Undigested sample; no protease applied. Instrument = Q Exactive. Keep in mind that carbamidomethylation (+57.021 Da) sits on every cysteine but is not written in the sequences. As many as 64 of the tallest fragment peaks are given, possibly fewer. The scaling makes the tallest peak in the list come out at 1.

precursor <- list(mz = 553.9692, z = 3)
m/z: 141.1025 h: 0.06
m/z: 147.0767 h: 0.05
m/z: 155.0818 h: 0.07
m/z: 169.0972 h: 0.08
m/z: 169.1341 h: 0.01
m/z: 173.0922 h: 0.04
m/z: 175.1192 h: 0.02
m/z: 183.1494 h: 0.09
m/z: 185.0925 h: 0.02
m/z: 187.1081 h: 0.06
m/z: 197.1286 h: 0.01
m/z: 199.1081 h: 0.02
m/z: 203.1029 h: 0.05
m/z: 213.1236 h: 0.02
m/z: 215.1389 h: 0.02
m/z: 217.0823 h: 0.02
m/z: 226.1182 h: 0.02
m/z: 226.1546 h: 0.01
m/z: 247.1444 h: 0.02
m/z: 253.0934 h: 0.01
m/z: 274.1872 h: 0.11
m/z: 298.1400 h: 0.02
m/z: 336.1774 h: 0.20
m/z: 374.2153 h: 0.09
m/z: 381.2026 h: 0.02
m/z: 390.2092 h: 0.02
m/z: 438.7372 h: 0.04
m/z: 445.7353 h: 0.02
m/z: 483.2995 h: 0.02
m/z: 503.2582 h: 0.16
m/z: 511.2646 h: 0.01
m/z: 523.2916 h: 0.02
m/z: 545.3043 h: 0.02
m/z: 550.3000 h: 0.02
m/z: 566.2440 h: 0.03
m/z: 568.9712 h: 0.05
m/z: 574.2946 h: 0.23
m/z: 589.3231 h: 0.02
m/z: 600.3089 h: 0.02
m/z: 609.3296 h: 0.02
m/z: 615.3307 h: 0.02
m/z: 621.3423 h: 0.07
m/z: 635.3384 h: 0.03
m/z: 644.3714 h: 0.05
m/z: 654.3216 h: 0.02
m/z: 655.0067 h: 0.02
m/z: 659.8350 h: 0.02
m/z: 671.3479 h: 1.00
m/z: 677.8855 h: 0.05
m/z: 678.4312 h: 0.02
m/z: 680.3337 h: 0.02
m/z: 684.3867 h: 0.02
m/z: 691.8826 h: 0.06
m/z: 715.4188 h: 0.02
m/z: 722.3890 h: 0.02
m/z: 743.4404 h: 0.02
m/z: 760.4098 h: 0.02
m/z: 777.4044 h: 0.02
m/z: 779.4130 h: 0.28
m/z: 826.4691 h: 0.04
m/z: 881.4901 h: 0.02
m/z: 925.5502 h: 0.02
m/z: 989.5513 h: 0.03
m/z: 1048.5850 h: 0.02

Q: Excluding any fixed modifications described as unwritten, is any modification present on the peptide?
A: Yes; oxidation on M1.

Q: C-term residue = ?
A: A, alanine.

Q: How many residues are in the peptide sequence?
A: Length: 16 residues.

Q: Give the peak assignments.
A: 374.2153 y4, 503.2582 y5, 574.2946 y6, 671.3479 y7, 336.1774 y7^2+, 881.4901 y9, 621.3423 b5, 722.3890 b6, 779.4130 b7, 390.2092 b7^2+, 438.7372 b8^2+, 989.5513 b9, 654.3216 y7-NH3, 715.4188 b7-CH4SO, 381.2026 b7-H2O^2+, 925.5502 b9-CH4SO, 777.4044 b15-NH3^2+, 141.1025 int PA-CO, 155.0818 int GP, 169.0972 int PA, 247.1444 int VF, 298.1400 int PAE, 511.2646 int PAEGR

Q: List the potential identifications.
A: M[Oxidation]KVFVTGPLPAEGRAA
Assignment confidence: 99%

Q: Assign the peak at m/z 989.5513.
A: The identity of the m/z 989.5513 peak is b9: the first 9 residues (MKVFVTGPL), charge 1+.

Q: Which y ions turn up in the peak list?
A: y4, y5, y6, y7 and y9.